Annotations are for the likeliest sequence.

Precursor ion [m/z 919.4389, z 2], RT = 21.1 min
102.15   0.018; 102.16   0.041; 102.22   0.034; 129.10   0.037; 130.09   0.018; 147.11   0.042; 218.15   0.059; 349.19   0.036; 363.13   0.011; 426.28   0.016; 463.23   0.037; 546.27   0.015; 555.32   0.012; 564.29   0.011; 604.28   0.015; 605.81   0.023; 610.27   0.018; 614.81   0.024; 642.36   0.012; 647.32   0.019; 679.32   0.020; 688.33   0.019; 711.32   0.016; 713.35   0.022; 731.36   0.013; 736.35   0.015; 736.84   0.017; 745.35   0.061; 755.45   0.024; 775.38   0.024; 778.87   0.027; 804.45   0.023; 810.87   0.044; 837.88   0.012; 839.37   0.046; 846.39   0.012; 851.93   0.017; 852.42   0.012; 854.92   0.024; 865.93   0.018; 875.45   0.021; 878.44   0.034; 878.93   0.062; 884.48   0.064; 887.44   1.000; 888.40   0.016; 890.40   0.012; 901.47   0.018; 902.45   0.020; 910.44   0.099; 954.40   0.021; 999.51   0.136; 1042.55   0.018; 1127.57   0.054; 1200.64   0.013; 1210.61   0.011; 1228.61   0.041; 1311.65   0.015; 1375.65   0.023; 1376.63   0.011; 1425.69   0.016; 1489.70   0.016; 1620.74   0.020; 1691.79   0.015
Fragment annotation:
147.11: y1
218.15: y2
349.19: y3
463.23: y4
610.27: y5
711.32: y6
839.37: y7
954.40: y8
426.28: b4
555.32: b5
642.36: b6
755.45: b7
884.48: b8
999.51: b9
1127.57: b10
564.29: b10^2
1228.61: b11
614.81: b11^2
1375.65: b12
688.33: b12^2
1489.70: b13
745.35: b13^2
1620.74: b14
810.87: b14^2
1691.79: b15
846.39: b15^2
129.10: y1-H2O
130.09: y1-NH3
546.27: y5-CH4SO
775.38: y7-CH4SO
890.40: y8-CH4SO
1210.61: b11-H2O
605.81: b11-H2O^2
1311.65: b12-CH4SO
679.32: b12-H2O^2
1425.69: b13-CH4SO
736.35: b13-H2O^2
736.84: b13-NH3^2
837.88: b15-NH3^2
887.44: parent-CH4SO^2
910.44: parent-H2O^2
363.13: int(TM[+15.9949]N)
Leading candidate: LGVRESLEDQTM[+15.9949]NMAK
Certainty: probable
Modifications: oxidation on M12; Monoisotopic mass: 1836.8710 Da; Intensity explained: 82%; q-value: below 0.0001; Source protein: L-fucose isomerase (fucI, B2UN39); Residues: 19-34; Precursor neutral mass: 1836.863 Da

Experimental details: The sample was prepared from Akkermansia muciniphila ATCC BAA-835. Sample conditions: strain: MucT (ATCC BAA-835); material: cells; medium: basal medium; treatment: vehicle control; time: 21 h. The digesting enzyme was trypsin. Fragmentation by HCD; spectra measured on Orbitrap Exploris 480.